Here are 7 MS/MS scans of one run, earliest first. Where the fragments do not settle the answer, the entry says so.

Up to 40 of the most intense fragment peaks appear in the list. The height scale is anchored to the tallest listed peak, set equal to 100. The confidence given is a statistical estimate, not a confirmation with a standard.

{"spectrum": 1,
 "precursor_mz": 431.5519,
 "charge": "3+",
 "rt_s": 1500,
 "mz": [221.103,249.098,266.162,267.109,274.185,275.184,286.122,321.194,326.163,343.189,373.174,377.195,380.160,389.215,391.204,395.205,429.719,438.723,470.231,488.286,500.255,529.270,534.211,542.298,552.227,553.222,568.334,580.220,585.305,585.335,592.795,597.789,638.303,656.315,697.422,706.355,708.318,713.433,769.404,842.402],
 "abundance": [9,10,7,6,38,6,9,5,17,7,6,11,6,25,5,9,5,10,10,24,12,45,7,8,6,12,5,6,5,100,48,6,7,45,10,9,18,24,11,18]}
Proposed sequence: C[Pyro-carbamidomethyl]GIEHKPVDVR (moderate, 70%); or another sequence or form (very low, 30%)
Neutral mass: 1291.634 Da
Assigned peaks:
- 274.185: y2+ +VR
- 389.215: y3+ +D
- 488.286: y4+ +V
- 585.335: y5+ +P
- 713.433: y6+ +K
- 580.220: b5+
- 708.318: b6+ +K
- 286.122: a3+
- 552.227: a5+
- 377.195: int EHK-H2O
- 395.205: int EHK

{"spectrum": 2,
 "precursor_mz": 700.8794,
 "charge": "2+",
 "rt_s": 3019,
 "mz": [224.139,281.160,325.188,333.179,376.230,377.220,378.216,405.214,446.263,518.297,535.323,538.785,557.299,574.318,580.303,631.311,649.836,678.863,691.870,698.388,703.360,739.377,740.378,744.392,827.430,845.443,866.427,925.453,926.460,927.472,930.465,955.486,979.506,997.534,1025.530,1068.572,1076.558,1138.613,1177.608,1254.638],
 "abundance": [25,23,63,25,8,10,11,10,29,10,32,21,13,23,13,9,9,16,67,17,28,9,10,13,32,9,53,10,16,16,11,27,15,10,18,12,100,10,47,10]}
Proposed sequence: QLT[Dehydrated]PIYEQLGEK (moderate, 70%); or another sequence or form (very low, 30%)
Neutral mass: 1399.744 Da
Assigned peaks:
- 333.179: y3+ +GEK
- 446.263: y4+ +L
- 574.318: y5+ +Q
- 703.360: y6+ +E
- 866.427: y7+ +Y
- 979.506: y8+ +I
- 1076.558: y9+ +P
- 538.785: y9++
- 580.303: y10++ +T[Dehydrated]
- 325.188: b3+ +QLT[Dehydrated]
- 535.323: b5+ +PI
- 698.388: b6+ +Y
- 827.430: b7+ +E
- 955.486: b8+ +Q
- 1068.572: b9+ +L
- 1254.638: b11+ +GE
- 557.299: y5-NH3+
- 224.139: b2-H2O+
- 405.214: b4-NH3+
- 518.297: b5-NH3+
- 691.870: precursor-H2O++
- 631.311: int PIYEQ
- 744.392: int PIYEQL

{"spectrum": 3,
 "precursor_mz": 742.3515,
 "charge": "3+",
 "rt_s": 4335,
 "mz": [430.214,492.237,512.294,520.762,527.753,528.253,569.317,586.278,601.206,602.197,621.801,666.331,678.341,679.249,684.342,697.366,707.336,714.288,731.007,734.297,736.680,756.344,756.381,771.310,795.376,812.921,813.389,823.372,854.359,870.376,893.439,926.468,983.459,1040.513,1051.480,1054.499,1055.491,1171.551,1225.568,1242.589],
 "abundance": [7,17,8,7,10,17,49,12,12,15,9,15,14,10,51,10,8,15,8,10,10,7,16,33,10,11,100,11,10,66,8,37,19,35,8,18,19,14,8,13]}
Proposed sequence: DNT[Dehydrated]QC[Carbamidomethyl]LGVIAMNLEDGSLHR (low, 40%); or D[Dehydrated]NTQC[Carbamidomethyl]LGVIAMNLEDGSLHR (very low, 25%); or D[Dehydrated]NTQC[Carbamidomethyl]IGVIAMNLEDGSLHR (very low, 25%)
Neutral mass: 2224.033 Da
Assigned peaks (top candidate):
- 512.294: y4+
- 569.317: y5+ +G
- 684.342: y6+ +D
- 813.389: y7+ +E
- 926.468: y8+ +L
- 1040.513: y9+ +N
- 520.762: y9++
- 1171.551: y10+ +M
- 586.278: y10++
- 1242.589: y11+ +A
- 621.801: y11++
- 678.341: y12++ +I
- 756.381: y14++ +GV
- 812.921: y15++ +L
- 601.206: b5+
- 714.288: b6+ +L
- 771.310: b7+ +G
- 870.376: b8+ +V
- 983.459: b9+ +I
- 1054.499: b10+ +A
- 666.331: y6-H2O+
- 795.376: y7-H2O+
- 1225.568: y11-NH3+
- 736.680: precursor-NH3+++
- 430.214: int C[Carbamidomethyl]LGV

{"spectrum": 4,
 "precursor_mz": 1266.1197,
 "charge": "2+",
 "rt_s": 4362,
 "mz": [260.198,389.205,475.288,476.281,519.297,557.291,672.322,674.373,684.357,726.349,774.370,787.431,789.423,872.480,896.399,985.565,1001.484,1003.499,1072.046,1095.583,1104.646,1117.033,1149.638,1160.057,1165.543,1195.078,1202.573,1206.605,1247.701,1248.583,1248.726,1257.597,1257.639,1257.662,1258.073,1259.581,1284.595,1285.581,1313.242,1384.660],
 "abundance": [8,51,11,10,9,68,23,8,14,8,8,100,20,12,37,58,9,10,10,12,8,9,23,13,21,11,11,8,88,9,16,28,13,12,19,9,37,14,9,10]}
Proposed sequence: VLDALGDKPWSC[Carbamidomethyl]TWN[Deamidated]PTNNTLK (moderate, 70%); or VLDALGDKPWSC[Carbamidomethyl]TWNPTNNTLK isolated at M+1 (very low, 10%); or another sequence or form (very low, 20%)
Neutral mass: 2530.225 Da
Assigned peaks (top candidate):
- 260.198: y2+ +LK
- 475.288: y4+ +NT
- 787.431: y7+ +PTN
- 684.357: b7+
- 1095.583: b10+ +KPW
- 1257.597: precursor-NH3++

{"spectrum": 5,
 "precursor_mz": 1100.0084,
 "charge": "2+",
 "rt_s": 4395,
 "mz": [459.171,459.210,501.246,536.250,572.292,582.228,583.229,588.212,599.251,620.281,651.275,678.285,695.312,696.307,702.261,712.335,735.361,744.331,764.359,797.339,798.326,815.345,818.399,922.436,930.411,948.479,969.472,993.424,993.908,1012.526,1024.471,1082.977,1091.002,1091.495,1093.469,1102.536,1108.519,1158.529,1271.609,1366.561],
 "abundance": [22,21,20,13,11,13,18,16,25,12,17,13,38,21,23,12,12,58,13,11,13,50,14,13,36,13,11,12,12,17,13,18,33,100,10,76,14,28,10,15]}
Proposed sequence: EQ[Deamidated]AEKNIGGYC[Carbamidomethyl]LALDMTER (low, 55%); or EQAEKN[Deamidated]IGGYC[Carbamidomethyl]LALDMTER (very low, 25%); or another sequence or form (very low, 20%)
Neutral mass: 2198.002 Da
Assigned peaks (top candidate):
- 536.250: y4+
- 651.275: y5+ +D
- 764.359: y6+ +L
- 948.479: y8+ +LA
- 1108.519: y9+ +C[Carbamidomethyl]
- 459.171: b4+
- 1091.495: b10+
- 1091.002: precursor-H2O++

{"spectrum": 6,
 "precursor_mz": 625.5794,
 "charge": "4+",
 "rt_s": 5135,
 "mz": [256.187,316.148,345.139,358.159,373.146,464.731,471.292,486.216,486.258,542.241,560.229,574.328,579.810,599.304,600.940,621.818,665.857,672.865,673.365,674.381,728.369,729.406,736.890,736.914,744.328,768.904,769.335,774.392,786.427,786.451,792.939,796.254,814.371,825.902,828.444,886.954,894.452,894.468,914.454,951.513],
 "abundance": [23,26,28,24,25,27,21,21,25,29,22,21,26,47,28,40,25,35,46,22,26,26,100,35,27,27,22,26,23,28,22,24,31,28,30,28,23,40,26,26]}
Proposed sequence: unassigned
Neutral mass: 2498.288 Da

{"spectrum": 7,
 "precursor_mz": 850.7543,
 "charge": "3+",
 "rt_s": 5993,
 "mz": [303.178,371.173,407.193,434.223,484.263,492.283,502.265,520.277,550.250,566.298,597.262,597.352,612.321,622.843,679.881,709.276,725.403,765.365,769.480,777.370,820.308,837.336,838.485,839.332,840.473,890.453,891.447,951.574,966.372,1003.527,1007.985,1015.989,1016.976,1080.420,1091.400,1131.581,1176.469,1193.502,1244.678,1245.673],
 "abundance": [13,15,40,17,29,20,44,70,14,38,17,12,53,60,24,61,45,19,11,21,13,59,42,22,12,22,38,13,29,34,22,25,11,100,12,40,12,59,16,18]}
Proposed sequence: TTGFVPC[Propionamide]LIQIILNEQC[Carbamidomethyl]DMGAR (moderate, 70%); or another sequence or form (very low, 30%)
Neutral mass: 2549.241 Da
Assigned peaks:
- 303.178: y3+ +GAR
- 434.223: y4+ +M
- 709.276: y6+ +C[Carbamidomethyl]D
- 837.336: y7+ +Q
- 966.372: y8+ +E
- 1080.420: y9+ +N
- 1193.502: y10+ +L
- 597.262: y10++
- 407.193: b4+
- 777.370: b7+ +VPC[Propionamide]
- 890.453: b8+ +L
- 1003.527: b9+ +I
- 1131.581: b10+ +Q
- 1244.678: b11+ +I
- 820.308: y7-NH3+
- 1176.469: y10-NH3+
- 765.365: y13-H2O++
- 371.173: int VPC[Propionamide]
- 484.263: int VPC[Propionamide]L
- 1245.673: b11+ 13C

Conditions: The sample comes from Adineta vaga. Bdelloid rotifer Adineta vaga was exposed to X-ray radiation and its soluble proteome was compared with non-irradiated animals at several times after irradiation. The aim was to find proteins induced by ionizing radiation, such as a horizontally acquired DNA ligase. Sample conditions: material: whole animal soluble protein extract. Digestion was done with trypsin. The measurements were made on timsTOF Pro.